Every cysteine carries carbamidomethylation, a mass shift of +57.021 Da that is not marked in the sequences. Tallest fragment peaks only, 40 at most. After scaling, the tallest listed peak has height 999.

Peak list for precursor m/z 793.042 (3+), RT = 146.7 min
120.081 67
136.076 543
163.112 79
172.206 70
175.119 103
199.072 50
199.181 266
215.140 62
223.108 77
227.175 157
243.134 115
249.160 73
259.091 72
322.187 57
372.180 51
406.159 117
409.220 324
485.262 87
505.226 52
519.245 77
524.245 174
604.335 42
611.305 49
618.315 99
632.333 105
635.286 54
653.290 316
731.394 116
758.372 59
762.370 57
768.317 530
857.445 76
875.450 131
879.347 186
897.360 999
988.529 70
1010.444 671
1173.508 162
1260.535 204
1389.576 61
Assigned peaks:
- 175.119: y1
- 322.187: y2
- 409.220: y3
- 524.245: y4
- 653.290: y5
- 768.317: y6
- 897.360: y7
- 1010.444: y8
- 1173.508: y9
- 1260.535: y10
- 1389.576: y11
- 227.175: b2
- 485.262: b4
- 632.333: b5
- 731.394: b6
- 875.450: b8
- 988.529: b9
- 635.286: y5-H2O
- 879.347: y7-H2O
- 857.445: b8-H2O
- 199.181: a2
- 604.335: a5
- 215.140: internal-IE-CO
- 243.134: internal-IE
- 259.091: internal-EE
- 372.180: internal-IEE
- 406.159: internal-EEF
- 505.226: internal-EEFV
- 519.245: internal-IEEF
- 120.081: immonium F
- 136.076: immonium Y
Peptide: IIEEFVSGLESYIEDEDSFR
Certainty: confident, 99%
Not ruled out: none close
Modified residues: none
Intensity explained: 91%
Bond coverage: 16 of 19
Protein match: Fanconi anemia group D2 protein (FANCD2, Q9BXW9)
Taxon: Homo sapiens
Residues whose order the peaks leave open: S7-G8

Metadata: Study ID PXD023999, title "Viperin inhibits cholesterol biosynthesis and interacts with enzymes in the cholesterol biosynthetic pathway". This sample is of Homo sapiens origin. The sample: strain: HEK293T; material: cells; genotype: 3x-FLAG-viperin overexpression; treatment: anti-FLAG pull-down; extract: anti-FLAG immunoprecipitation. Protein digestion was performed with trypsin. Fragmentation: HCD; instrument: Orbitrap Fusion.